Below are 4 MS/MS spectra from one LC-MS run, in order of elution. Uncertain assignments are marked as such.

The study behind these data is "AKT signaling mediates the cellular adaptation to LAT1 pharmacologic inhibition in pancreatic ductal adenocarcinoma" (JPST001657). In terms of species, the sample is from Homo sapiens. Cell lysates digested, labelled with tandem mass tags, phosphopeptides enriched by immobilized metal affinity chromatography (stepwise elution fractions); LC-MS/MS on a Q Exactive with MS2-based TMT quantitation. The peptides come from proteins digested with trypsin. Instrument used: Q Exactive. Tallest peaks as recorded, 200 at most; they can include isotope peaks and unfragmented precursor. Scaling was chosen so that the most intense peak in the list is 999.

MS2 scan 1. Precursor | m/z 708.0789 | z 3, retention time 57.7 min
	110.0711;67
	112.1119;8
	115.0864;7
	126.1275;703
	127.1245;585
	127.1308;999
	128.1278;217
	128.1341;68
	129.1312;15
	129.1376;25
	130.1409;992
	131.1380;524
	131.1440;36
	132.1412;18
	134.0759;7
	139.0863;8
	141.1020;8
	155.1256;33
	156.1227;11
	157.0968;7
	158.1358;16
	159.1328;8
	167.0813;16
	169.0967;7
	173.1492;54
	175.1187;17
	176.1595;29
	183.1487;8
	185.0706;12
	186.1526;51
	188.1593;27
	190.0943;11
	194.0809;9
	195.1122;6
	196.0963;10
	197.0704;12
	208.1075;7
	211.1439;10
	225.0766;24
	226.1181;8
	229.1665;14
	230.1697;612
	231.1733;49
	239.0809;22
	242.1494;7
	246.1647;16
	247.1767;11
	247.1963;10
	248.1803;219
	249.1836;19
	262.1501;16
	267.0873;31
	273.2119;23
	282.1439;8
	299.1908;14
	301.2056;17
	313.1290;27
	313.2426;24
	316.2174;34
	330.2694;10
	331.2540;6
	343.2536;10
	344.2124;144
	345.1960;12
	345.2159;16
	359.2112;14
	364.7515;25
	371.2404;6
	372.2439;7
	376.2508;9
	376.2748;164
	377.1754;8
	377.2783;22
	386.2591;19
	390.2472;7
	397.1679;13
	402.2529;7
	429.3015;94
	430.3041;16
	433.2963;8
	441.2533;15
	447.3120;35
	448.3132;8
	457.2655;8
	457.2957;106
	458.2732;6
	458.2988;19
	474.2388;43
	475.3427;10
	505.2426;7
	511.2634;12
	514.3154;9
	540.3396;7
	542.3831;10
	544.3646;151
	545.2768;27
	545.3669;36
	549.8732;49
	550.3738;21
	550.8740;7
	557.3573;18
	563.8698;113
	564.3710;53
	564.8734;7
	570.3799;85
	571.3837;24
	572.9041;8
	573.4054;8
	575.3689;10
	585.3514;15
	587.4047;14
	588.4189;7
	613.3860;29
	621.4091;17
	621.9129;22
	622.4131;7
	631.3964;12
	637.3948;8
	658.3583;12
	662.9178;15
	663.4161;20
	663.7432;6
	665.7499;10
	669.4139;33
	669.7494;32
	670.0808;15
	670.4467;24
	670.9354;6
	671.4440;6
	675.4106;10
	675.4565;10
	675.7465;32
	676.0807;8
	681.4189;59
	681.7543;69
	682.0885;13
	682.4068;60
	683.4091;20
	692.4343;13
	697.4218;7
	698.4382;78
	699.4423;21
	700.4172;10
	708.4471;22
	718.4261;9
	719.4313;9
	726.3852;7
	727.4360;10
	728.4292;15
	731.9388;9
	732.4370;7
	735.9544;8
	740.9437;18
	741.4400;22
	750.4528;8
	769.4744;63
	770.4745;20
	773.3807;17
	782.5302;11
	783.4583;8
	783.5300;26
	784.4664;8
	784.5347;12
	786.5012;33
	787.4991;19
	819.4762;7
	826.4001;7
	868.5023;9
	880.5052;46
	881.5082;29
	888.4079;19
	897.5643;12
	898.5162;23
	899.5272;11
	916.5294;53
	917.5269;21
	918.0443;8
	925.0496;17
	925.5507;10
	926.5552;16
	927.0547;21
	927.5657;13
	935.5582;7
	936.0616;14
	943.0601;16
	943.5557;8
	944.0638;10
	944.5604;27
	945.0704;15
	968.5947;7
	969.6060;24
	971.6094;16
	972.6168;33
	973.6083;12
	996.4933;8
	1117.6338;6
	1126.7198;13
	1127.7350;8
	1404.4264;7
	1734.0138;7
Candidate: [TMT6plex]-NILQAK[TMT6plex]PTS[Phospho]SPAK[TMT6plex]
Estimated confidence: 50%
Lower-ranked matches: [TMT6plex]-NILQAK[TMT6plex]PTSS[Phospho]PAK[TMT6plex], 40%
The peaks do not settle the modification site.
Protein's organism: Homo sapiens
Fragment assignments, taking the likeliest candidate:
376.27  y1
447.31  y2
544.36  y3
631.40  y4
996.49  y7
344.21  b1
457.30  b2
570.38  b3
698.44  b4
769.47  b5
563.87  b6^2
662.92  b8^2
613.39  y4-H2O
700.42  y5-H3PO4
898.52  y7-H3PO4
740.94  b10-H3PO4^2
316.22  a1
429.30  a2
542.38  a3
670.45  a4
557.36  int. QAK[TMT6plex]
230.17  whole tag
126.13  tag reporter
127.12  tag reporter
127.13  tag reporter
128.13  tag reporter
128.13  tag reporter
129.13  tag reporter
129.14  tag reporter
130.14  tag reporter
131.14  tag reporter
131.14  tag reporter
132.14  tag reporter M+1
231.17  whole tag M+1
345.22  b1 M+1
377.28  y1 M+1
430.30  a2 M+1
448.31  y2 M+1
458.30  b2 M+1
545.37  y3 M+1
564.37  b6^2 M+1
564.87  b6^2 M+2
571.38  b3 M+1
663.42  b8^2 M+1
671.44  a4 M+1
699.44  b4 M+1
741.44  b10-H3PO4^2 M+1
770.47  b5 M+1
899.53  y7-H3PO4 M+1

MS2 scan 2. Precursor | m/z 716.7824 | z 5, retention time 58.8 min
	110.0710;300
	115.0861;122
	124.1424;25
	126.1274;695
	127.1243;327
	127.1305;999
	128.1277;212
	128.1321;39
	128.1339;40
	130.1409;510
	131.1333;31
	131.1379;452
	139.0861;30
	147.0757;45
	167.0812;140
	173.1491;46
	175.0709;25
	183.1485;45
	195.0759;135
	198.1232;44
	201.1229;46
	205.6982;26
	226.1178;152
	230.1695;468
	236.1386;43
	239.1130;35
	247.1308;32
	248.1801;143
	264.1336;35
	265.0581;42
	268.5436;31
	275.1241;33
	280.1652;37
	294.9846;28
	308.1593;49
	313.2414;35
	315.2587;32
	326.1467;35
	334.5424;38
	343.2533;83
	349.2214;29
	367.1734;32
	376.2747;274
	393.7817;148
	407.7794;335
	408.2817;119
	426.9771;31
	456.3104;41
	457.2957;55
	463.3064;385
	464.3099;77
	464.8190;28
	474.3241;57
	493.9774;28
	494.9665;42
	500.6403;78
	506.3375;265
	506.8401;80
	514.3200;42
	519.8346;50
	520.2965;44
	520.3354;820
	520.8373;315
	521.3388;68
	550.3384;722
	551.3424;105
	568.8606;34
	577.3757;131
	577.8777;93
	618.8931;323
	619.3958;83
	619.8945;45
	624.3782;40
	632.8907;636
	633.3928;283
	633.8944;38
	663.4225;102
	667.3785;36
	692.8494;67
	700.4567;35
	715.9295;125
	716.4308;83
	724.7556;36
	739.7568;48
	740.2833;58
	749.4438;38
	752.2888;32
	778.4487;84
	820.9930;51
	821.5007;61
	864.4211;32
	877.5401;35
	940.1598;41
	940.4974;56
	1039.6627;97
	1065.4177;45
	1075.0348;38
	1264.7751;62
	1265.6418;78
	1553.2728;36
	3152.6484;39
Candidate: [TMT6plex]-LNK[TMT6plex]PQPQPS[Phospho]PLLSTHHTQEEDISSK[TMT6plex] at M+1
Estimated confidence: 99%
Mods: a TMT 6/10/11-plex tag on the N-terminus, a TMT 6/10/11-plex tag on K3, phosphorylation on S9 and a TMT 6/10/11-plex tag on K25; Calculated monoisotopic mass: 3577.8750 Da; Explained intensity: 75%; Cleavages seen: 14 of 24; Protein's organism: Homo sapiens
Fragment assignments:
376.27  y1
463.31  y2
550.34  y3
663.42  y4
778.45  y5
1265.64  y9
864.42  y13^2
343.25  b1
457.30  b2
407.78  b3^2
456.31  b4^2
1039.66  b5
520.34  b5^2
568.86  b6^2
1264.78  b7
632.89  b7^2
692.85  y10-H2O^2
1553.27  y23-NH3^2
624.38  b7-NH3^2
820.99  b11-H3PO4^2
877.54  b12-H3PO4^2
315.26  a1
147.08  int. SS-CO
175.07  int. SS
198.12  int. PQ-CO
201.12  int. LS
226.12  int. PQ
239.11  int. TH
247.13  int. HH-CO
265.06  int. PS[Phospho]
275.12  int. HH
326.15  int. STH
367.17  int. HTQ
110.07  immonium H
230.17  whole tag
126.13  tag reporter
127.12  tag reporter
127.13  tag reporter
128.13  tag reporter
128.13  tag reporter
128.13  tag reporter
130.14  tag reporter
131.13  tag reporter
131.14  tag reporter
408.28  b3^2 M+1
464.31  y2 M+1
520.84  b5^2 M+1
521.34  b5^2 M+2
551.34  y3 M+1
633.39  b7^2 M+1
633.89  b7^2 M+2
821.50  b11-H3PO4^2 M+1

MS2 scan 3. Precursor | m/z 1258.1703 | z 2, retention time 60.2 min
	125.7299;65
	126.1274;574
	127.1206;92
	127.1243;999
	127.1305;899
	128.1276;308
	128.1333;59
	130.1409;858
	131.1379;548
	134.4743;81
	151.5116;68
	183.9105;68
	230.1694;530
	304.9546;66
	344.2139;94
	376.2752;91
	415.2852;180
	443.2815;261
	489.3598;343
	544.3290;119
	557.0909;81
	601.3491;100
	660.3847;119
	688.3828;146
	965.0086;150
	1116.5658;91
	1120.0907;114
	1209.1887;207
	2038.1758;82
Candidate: [TMT6plex]-GGVTGSPEASISGS[Phospho]K[TMT6plex]GDLK[TMT6plex] at M+1
Estimated confidence: 30%
Lower-ranked matches: [TMT6plex]-GGVTGSPEASIS[Phospho]GSK[TMT6plex]GDLK[TMT6plex] at M+1, 30%; [TMT6plex]-GGVTGSPEAS[Phospho]ISGSK[TMT6plex]GDLK[TMT6plex] at M+1, 25%; other, 15%
The peaks do not settle the modification site.
Protein's organism: Homo sapiens
Fragment assignments, taking the likeliest candidate:
376.28  y1
489.36  y2
344.21  b2
443.28  b3
544.33  b4
601.35  b5
688.38  b6
415.29  a3
660.38  a6
230.17  whole tag
126.13  tag reporter
127.12  tag reporter
127.12  tag reporter
127.13  tag reporter
128.13  tag reporter
128.13  tag reporter
130.14  tag reporter
131.14  tag reporter

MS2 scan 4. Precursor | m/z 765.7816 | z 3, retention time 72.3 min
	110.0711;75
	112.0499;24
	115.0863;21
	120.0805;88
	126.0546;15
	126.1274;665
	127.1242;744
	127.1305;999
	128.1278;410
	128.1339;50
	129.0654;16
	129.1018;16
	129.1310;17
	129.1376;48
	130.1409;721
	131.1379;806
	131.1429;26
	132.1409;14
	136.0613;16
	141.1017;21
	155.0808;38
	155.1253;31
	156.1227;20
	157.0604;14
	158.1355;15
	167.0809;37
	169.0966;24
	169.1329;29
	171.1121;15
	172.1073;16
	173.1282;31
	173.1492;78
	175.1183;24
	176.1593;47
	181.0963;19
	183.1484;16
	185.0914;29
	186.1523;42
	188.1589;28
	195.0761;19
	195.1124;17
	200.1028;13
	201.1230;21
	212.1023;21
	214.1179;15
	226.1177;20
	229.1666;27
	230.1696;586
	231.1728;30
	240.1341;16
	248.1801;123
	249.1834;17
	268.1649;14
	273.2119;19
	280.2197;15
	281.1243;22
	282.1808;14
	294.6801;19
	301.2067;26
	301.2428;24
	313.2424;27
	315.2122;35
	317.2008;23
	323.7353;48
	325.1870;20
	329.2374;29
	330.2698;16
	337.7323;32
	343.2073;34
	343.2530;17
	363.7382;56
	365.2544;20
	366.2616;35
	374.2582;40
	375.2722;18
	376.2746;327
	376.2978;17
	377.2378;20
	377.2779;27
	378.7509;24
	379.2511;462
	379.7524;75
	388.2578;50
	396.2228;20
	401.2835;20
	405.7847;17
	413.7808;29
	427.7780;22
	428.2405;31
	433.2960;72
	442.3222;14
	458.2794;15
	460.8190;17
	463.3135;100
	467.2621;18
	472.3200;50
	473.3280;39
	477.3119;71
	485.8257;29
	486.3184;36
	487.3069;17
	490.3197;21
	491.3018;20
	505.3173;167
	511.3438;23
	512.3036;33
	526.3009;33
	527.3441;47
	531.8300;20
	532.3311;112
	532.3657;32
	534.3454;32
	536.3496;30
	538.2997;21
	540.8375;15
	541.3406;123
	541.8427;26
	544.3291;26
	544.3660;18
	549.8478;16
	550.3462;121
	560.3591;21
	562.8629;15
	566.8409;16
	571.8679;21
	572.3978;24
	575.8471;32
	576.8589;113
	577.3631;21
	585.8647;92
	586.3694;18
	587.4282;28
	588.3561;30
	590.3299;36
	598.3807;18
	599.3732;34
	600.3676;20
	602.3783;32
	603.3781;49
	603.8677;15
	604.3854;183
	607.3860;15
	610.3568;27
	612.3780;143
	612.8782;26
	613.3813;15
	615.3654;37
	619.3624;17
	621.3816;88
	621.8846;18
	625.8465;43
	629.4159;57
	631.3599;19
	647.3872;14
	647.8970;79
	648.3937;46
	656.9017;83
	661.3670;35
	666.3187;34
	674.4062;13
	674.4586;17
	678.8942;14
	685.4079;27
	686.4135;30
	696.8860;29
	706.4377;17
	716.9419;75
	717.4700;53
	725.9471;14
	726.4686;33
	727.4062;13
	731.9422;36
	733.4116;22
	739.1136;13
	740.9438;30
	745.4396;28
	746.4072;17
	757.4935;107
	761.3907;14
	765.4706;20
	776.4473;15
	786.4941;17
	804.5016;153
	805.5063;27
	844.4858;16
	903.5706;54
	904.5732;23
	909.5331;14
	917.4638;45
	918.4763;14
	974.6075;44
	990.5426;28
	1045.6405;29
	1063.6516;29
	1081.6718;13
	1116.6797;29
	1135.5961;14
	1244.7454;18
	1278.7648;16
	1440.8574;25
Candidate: [TMT6plex]-SK[TMT6plex]T[Phospho]PVQAAAVSIVEK[TMT6plex]
Estimated confidence: 98%
Mods: a TMT 6/10/11-plex tag on the N-terminus, a TMT 6/10/11-plex tag on K2, phosphorylation on T3 and a TMT 6/10/11-plex tag on K15; Calculated monoisotopic mass: 2294.3219 Da; Explained intensity: 66%; Cleavages seen: 13 of 14; Protein's organism: Homo sapiens
Fragment assignments:
376.27  y1
505.32  y2
604.39  y3
717.47  y4
804.50  y5
903.57  y6
974.61  y7
1045.64  y8
1116.68  y9
1244.75  y10
1440.86  y12
317.20  b1
674.46  b2
337.73  b2^2
428.24  b3^2
526.30  b5^2
590.33  b6^2
625.85  b7^2
661.37  b8^2
696.89  b9^2
487.31  y2-H2O
786.49  y5-H2O
757.49  b3-H3PO4
379.25  b3-H3PO4^2
427.78  b4-H3PO4^2
477.31  b5-H3PO4^2
1081.67  b6-H3PO4
541.34  b6-H3PO4^2
576.86  b7-H3PO4^2
612.38  b8-H3PO4^2
647.90  b9-H3PO4^2
740.94  b11-H3PO4^2
171.11  int. AV
172.11  int. QA-CO
173.13  int. SI-CO
200.10  int. QA
201.12  int. SI
214.12  int. AAA
325.19  int. PVQ
396.22  int. PVQA
467.26  int. PVQAA
538.30  int. PVQAAA
230.17  whole tag
126.13  tag reporter
127.12  tag reporter
127.13  tag reporter
128.13  tag reporter
128.13  tag reporter
129.13  tag reporter
129.14  tag reporter
130.14  tag reporter
131.14  tag reporter
131.14  tag reporter
132.14  tag reporter M+1
231.17  whole tag M+1
377.28  y1 M+1
379.75  b3-H3PO4^2 M+1
541.84  b6-H3PO4^2 M+1
577.36  b7-H3PO4^2 M+1
612.88  b8-H3PO4^2 M+1
613.38  b8-H3PO4^2 M+2
648.39  b9-H3PO4^2 M+1
805.51  y5 M+1
904.57  y6 M+1